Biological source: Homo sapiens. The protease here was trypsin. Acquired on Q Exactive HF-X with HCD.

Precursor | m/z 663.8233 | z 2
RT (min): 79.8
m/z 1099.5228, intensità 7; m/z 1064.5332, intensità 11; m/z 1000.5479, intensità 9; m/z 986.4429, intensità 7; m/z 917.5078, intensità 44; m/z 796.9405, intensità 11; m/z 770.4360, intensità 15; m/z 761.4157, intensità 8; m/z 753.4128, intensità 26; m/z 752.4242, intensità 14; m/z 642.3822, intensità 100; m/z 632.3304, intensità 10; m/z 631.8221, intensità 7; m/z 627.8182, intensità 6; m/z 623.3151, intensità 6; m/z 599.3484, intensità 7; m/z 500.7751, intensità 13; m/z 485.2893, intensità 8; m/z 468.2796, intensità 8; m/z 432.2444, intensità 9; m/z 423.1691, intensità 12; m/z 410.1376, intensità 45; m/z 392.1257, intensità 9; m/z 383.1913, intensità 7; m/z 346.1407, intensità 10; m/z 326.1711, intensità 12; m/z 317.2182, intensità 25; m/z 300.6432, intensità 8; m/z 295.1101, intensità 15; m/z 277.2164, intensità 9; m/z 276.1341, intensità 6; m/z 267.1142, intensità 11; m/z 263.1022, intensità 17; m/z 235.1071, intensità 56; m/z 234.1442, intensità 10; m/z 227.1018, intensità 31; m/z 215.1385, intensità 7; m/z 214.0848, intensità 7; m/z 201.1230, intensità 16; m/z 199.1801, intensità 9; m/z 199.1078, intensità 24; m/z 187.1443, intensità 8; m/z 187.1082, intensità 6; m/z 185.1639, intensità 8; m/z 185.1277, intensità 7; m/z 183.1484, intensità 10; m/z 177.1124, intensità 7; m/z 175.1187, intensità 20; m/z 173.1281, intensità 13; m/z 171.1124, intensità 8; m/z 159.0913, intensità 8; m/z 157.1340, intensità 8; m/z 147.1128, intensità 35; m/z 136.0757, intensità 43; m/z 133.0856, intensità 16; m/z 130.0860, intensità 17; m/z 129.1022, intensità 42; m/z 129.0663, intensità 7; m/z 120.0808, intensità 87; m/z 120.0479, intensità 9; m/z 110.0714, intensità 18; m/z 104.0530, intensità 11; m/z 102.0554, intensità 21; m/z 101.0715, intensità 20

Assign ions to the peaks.
147.1128 → y1
317.2182 → y3
432.2444 → y4
642.3822 → y6
770.4360 → y7
917.5078 → y8
1064.5332 → y9
263.1022 → b2
410.1376 → b3
129.1022 → y1-H2O
130.0860 → y1-NH3
752.4242 → y7-H2O
753.4128 → y7-NH3
1000.5479 → y9-CH4SO
346.1407 → b3-CH4SO
392.1257 → b3-H2O
235.1071 → a2
631.8221 → parent-CH4SO^2
171.1124 → int GL
267.1142 → int FM[+15.9949]-CO
276.1341 → int FQ
295.1101 → int FM[+15.9949]
326.1711 → int PLD
383.1913 → int PLDG
423.1691 → int M[+15.9949]FQ
101.0715 → immonium Q
104.0530 → immonium M
120.0808 → immonium F

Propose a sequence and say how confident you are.
1) DFM[+15.9949]FQPLDGLK (0.99)

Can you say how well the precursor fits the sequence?
The mass error is -0.4 ppm, as the calculated m/z is 663.8236.

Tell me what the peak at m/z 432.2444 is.
The m/z 432.2444 peak is y4, meaning the last 4 residues (DGLK), charge 1+.